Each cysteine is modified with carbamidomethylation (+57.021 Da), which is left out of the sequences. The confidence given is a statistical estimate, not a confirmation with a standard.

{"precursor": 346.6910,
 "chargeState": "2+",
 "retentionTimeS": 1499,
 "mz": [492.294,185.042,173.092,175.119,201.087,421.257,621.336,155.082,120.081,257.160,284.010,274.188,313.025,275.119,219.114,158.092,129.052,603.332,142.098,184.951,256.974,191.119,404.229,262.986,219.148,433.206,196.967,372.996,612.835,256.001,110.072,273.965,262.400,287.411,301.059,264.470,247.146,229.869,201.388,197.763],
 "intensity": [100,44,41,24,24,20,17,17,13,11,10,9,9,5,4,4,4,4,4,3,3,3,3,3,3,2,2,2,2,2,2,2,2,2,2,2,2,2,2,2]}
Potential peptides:
1) AEAFVR (prob. 0.99)
PTMs: none
Calculated mass: 691.3653 Da
Precursor error: +3.1 ppm
Protein's organism: Homo sapiens
Order not fixed by the main ion series: none
Ion assignments: 120.081 = immonium F | 158.092 = y1-NH3 | 173.092 = a2 | 175.119 = y1 | 191.119 = AF-CO internal | 201.087 = b2 | 219.114 = AF internal | 219.148 = FV-CO internal | 247.146 = FV internal | 257.160 = y2-NH3 | 274.188 = y2 | 404.229 = y3-NH3 | 421.257 = y3 | 492.294 = y4 | 603.332 = y5-H2O | 621.336 = y5

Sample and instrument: The sample analysed here came from Homo sapiens. Protease used: trypsin. How were the ions fragmented? By HCD.